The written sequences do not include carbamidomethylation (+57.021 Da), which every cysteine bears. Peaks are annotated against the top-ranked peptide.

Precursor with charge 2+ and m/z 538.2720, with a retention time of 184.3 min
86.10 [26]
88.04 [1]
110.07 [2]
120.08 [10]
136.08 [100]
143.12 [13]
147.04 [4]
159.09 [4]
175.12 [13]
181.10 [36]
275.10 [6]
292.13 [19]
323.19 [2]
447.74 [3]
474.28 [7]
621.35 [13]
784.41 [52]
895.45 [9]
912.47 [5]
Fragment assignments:
Imm-L/I	86.10
Imm-F	120.08
Imm-Y	136.08
Imm-W	159.09
y1	175.12
b2-NH3	275.10
b2	292.13
y3	474.28
y4	621.35
y5	784.41
y6-NH3	895.45
y6	912.47
Putative IDs:
1. YQYFWLR (99%)
Theoretical neutral mass: 1074.5287 Da | Precursor mass error: +0.7 ppm | Cleavages seen: 5 of 6 | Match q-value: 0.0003 | Protein match: N-succinylglutamate 5-semialdehyde dehydrogenase (astD, Q88EI4) | Residues: 416-422 | Species: Pseudomonas putida

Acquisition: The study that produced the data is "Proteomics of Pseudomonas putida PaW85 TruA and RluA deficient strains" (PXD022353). Sample: Pseudomonas putida KT2440. Sample conditions: strain: PaW85 (KT2440 isogenic); material: whole cells; genotype: truA deletion; medium: M9 glucose + casamino acids; time: mid-log phase. The protease used was trypsin. Acquired on LTQ Orbitrap XL.